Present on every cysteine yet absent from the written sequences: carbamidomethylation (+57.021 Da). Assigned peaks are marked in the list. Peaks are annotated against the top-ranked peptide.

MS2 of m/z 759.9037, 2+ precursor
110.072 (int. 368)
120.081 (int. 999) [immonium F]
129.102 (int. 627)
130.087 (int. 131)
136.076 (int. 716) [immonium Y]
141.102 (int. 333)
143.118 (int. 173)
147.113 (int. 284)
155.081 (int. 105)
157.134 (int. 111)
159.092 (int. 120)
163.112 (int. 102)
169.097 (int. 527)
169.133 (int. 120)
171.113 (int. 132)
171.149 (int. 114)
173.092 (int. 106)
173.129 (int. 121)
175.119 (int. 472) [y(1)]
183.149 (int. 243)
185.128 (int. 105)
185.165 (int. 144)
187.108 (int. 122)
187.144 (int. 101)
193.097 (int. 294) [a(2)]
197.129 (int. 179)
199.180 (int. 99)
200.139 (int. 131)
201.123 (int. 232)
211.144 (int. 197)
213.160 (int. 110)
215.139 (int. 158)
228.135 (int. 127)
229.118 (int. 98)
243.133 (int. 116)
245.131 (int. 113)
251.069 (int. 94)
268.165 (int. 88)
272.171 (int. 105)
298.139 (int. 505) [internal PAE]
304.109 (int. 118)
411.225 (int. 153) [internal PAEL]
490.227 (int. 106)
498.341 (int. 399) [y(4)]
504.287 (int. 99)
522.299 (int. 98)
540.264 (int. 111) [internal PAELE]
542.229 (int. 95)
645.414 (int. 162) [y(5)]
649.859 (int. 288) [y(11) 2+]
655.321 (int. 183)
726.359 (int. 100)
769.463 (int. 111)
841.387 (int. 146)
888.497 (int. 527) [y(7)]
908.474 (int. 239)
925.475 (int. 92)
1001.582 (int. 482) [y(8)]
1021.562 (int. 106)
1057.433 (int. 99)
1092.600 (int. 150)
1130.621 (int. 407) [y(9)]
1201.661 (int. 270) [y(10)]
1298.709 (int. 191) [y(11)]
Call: GYPAELENFPLLR - 99%
Modifications: none
Calculated monoisotopic mass: 1517.7878 Da
Error: +3.3 ppm
From protein: GST N-terminal domain-containing protein (pdam_00021222, A0A3M6TQF1)
Precursor neutral mass: 1517.793 Da

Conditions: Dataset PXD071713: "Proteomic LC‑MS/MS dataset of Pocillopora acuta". The sample originates from Pocillopora acuta. Conditions of this sample: material: whole larvae (pool of 10); time: stage 4 settler. Digestion protease: trypsin. Mass spectrometer Q Exactive HF, fragmentation HCD.